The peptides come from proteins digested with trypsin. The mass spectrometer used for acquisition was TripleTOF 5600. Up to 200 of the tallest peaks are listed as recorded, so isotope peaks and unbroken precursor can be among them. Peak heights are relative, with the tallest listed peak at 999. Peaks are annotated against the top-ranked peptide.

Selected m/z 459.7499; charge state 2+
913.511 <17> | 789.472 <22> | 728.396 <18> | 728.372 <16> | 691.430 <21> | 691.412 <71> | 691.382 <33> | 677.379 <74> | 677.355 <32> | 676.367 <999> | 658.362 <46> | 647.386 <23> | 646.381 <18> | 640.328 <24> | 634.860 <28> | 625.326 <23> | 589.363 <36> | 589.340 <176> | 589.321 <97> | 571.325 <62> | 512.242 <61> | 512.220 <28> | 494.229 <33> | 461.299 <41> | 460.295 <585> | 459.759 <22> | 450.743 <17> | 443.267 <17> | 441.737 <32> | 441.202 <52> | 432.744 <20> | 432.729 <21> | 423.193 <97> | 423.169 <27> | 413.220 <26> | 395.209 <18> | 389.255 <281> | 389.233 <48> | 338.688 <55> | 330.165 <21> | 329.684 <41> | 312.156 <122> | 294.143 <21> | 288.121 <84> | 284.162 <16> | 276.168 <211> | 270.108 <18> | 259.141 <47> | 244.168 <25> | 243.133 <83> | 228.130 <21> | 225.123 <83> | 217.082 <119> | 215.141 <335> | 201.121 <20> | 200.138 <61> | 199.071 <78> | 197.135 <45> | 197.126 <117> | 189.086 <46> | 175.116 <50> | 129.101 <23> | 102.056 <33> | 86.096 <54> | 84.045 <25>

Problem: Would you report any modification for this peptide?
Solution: Nope.

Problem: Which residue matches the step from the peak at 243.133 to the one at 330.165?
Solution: They sit 87.032 apart, and that matches serine (S) (residue mass 87.032).

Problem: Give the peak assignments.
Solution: 84.045 immonium E-H2O, 86.096 immonium L/I, 102.056 a1, 175.116 y1, 189.086 int. SE-CO, 199.071 int. SE-H2O, 215.141 a2, 217.082 int. SE, 225.123 b2-H2O, 243.133 b2, 259.141 y2-NH3, 270.108 int. SEA-H2O, 276.168 y2, 288.121 int. SEA, 312.156 b3-H2O, 329.684 y6-H2O++, 330.165 b3, 338.688 y6++, 389.255 y3, 441.202 b4-H2O, 443.267 y4-NH3, 450.743 parent-H2O++, 512.242 b5-H2O, 571.325 y5-H2O, 589.321 y5, 625.326 b6-H2O, 658.362 y6-H2O, 676.367 y6

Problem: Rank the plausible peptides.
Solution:
1. ELSEALTR (95%)

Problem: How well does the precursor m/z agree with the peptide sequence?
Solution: Taking 459.7482 as the calculated m/z, the error equals +3.7 ppm.

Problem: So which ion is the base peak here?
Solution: The peak at m/z 676.367 belongs to y6, i.e. the last 6 residues (SEALTR), charge 1+.

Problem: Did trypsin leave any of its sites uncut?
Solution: It has none.